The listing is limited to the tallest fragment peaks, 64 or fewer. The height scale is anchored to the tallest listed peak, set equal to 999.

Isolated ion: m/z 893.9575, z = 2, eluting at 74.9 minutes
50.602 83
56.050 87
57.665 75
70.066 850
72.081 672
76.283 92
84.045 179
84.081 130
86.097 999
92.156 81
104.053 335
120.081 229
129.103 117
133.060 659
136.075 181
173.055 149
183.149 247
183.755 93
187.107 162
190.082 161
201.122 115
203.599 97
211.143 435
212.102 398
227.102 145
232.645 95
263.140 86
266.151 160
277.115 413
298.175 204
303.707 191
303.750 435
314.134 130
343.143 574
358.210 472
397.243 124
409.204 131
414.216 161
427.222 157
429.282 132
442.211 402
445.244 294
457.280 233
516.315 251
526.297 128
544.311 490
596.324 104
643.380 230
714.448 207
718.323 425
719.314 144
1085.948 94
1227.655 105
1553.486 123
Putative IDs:
#1 VSPLFVPESIPNMVSGN, probability 99%
PTMs: none
Molecular formula: C80H127N19O25S
Precursor mass error: +1.9 ppm
Matched intensity: 76%
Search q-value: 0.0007
Order not shown by the fragments: V1-S2, P3-L4, P7-I10, P11-V14
Peaks accounted for:
- imm P, 70.066
- imm V, 72.081
- imm E-18, 84.045
- imm L/I, 86.097
- imm M, 104.053
- imm F, 120.081
- y1, 133.060
- y2-17, 173.055
- int PL-28, 183.149
- b2, 187.107
- y2, 190.082
- int SI, 201.122
- int PL, 211.143
- int PN, 212.102
- int PE, 227.102
- b3-18, 266.151
- y3, 277.115
- int SPL, 298.175
- int PES, 314.134
- int PNM, 343.143
- int PLF, 358.210
- b4, 397.243
- int PNMV, 442.211
- int SPLF, 445.244
- int PLFV, 457.280
- a5, 516.315
- b5-18, 526.297
- b5, 544.311
- b6, 643.380
- y7, 718.323

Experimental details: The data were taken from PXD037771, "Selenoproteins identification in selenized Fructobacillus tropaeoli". Species: Fructobacillus tropaeoli. Conditions of this sample: strain: CRL 2034; material: cell-free extract; medium: MRSf; time: 24 h growth; extract: size-exclusion chromatography selenium peak fraction, trypsin digest. Proteolysis was carried out with trypsin. Mass spectrometer: Q Exactive HF. Fragmentation method: HCD.